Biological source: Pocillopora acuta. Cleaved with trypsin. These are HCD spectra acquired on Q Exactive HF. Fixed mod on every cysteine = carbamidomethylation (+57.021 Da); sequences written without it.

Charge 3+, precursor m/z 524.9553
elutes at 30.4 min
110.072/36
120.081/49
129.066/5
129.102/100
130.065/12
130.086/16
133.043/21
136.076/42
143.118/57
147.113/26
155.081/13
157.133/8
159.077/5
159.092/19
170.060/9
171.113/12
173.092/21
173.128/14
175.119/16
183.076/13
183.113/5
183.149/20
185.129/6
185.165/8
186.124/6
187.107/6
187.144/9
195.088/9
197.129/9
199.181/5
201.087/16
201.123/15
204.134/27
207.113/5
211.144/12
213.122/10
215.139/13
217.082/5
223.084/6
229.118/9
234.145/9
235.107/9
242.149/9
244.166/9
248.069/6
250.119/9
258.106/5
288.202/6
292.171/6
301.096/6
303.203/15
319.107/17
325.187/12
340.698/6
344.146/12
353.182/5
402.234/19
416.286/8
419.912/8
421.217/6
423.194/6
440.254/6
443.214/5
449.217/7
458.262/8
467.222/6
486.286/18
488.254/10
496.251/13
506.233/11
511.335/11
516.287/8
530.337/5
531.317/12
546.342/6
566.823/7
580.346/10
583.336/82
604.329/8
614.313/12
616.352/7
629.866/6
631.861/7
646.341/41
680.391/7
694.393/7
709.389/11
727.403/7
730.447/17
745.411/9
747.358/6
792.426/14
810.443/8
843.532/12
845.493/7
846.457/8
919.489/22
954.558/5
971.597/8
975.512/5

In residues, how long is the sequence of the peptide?
Residues: 15.

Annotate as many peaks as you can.
147.113 [y1 +K], 204.134 [y2 +G], 303.203 [y3 +V], 416.286 [y4 +L], 531.317 [y5 +D], 646.341 [y6 +D], 745.411 [y7 +V], 846.457 [y8 +T], 488.254 [y9^2 +E], 458.262 [y13^3], 201.087 [b2 +EA], 258.106 [b3 +G], 727.403 [b7], 129.102 [y1-H2O], 130.086 [y1-NH3], 186.124 [y2-H2O], 187.107 [y2-NH3], 183.076 [b2-H2O], 353.182 [b4-H2O], 580.346 [b6-H2O], 709.389 [b7-H2O], 810.443 [b8-H2O], 173.092 [a2], 242.149 [int. AGI], 344.146 [int. DDL], 443.214 [int. VDDL]

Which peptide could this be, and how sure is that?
{"EAGIKVETVDDLVGK": "99%"}